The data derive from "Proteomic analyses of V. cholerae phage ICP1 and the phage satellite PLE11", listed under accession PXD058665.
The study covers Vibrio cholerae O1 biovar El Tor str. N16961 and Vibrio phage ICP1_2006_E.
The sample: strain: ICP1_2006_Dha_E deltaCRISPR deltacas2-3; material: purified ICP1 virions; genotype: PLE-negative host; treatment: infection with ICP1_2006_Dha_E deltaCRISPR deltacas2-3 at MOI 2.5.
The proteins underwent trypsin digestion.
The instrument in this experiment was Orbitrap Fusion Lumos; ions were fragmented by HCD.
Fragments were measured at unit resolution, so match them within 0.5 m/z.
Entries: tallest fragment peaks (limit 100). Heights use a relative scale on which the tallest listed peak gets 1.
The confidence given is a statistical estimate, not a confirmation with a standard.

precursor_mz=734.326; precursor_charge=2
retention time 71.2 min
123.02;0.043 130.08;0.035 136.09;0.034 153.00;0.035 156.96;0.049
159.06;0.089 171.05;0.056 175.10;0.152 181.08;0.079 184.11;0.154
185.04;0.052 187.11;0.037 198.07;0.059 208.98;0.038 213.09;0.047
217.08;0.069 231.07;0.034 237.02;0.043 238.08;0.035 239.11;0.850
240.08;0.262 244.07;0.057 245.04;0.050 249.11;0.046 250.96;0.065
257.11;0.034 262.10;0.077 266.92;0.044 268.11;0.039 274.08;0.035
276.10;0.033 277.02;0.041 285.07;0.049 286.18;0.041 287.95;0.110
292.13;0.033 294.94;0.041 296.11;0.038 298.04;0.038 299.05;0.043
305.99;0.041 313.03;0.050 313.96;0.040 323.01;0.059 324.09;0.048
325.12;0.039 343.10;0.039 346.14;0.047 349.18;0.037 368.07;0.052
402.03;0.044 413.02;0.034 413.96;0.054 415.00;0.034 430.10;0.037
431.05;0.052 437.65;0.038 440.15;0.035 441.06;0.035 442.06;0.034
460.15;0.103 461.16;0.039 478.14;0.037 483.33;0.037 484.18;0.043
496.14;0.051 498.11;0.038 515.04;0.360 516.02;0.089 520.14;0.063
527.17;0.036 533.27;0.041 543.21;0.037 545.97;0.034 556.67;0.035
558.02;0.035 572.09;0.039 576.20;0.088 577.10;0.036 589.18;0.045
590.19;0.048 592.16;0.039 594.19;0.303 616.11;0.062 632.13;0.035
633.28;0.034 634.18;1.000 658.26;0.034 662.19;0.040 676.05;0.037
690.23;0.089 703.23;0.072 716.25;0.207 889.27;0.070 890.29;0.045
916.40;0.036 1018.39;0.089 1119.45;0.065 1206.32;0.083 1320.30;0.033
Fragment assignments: y1 (175.10) | y3 (460.15) | y7 (1018.39) | immonium W (159.06) | y9 (1206.32) | b2 (262.10) | y5 (703.23) | y6 (889.27) | y8 (1119.45) | b2-H2O (244.07) | y4 (589.18) | y6 13C (890.29) | y3 13C (461.16) | y2 (274.08) | y2-NH3 (257.11)
First choice: M(ox)NSTEWNEWVR (high, 90%)
PTMs: oxidation on M1
Calculated mass: 1466.6249 Da
Intensity explained: 14%
Backbone bonds with an ion: 9 of 10
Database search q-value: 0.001
Source protein: Uncharacterized protein ORF107 (ORF107, F1D1C9)
Position in protein: 1-11
Order taken from the database: M1-N2